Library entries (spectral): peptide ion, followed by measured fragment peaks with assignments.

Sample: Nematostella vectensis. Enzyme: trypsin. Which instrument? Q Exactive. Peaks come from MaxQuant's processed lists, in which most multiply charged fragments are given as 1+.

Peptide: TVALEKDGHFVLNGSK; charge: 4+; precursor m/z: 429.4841
120.081 59 immonium F
129.102 60 y1-H2O
130.086 19 y1-NH3
136.076 21
143.118 11
147.113 26 y1
157.134 40
158.092 11
171.113 25
173.129 96 a2
175.119 25
177.102 13
183.113 13 b2-H2O
185.129 16
185.165 12
199.107 14
201.123 28 b2
235.119 17
240.135 10
253.621 13
260.197 12
291.165 17 y3
298.175 11
359.027 18
405.210 14 y4
426.308 32
444.282 20
451.243 13 y8 2+
462.294 17
470.263 13
476.261 15
483.255 22
487.301 11
506.238 11
518.295 29 y5
523.362 13
565.310 76
575.376 21
577.311 25
587.354 20
614.298 17
617.362 19 y6
646.385 11
678.393 42
723.379 13
751.373 26
764.431 21 y7
813.505 17
815.448 46
834.421 21
912.507 66
1000.533 66
1050.553 12
1086.570 40
1097.586 68
1175.525 26
1183.622 100 y11-H2O
1194.643 23
1201.633 24 y11
1312.664 27 y12-H2O
1330.674 33 y12
1443.757 29 y13
1446.743 19
1514.795 38 y14
ID confidence: confident, 99%